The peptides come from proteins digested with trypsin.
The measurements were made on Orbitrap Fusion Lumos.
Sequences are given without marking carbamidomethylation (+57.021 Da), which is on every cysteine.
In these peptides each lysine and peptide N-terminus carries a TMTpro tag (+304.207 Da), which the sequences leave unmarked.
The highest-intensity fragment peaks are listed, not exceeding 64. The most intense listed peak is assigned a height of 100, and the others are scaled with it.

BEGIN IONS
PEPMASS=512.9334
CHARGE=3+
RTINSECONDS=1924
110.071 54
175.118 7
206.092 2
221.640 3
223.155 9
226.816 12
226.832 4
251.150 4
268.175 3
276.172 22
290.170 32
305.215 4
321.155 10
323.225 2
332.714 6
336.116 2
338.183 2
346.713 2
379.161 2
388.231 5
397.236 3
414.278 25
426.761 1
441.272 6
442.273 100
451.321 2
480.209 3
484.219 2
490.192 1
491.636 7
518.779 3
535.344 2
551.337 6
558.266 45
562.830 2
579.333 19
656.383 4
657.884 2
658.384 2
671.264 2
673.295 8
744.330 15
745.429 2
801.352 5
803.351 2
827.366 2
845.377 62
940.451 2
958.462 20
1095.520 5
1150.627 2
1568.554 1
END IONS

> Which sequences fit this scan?
1. HHITADGYYR 99%

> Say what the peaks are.
mz,ion
175.118,y1
338.183,y2
558.266,y4
673.295,y5
744.330,y6
845.377,y7
958.462,y8
1095.520,y9
442.273,b1
221.640,b1++
579.333,b2
290.170,b2++
346.713,b3++
397.236,b4++
518.779,b7++
321.155,y2-NH3
484.219,y3-NH3
827.366,y7-H2O
940.451,y8-H2O
388.231,b4-H2O++
414.278,a1
551.337,a2
223.155,HI-CO internal
251.150,HI internal
336.116,DGY internal
110.071,H immonium
305.215,intact tag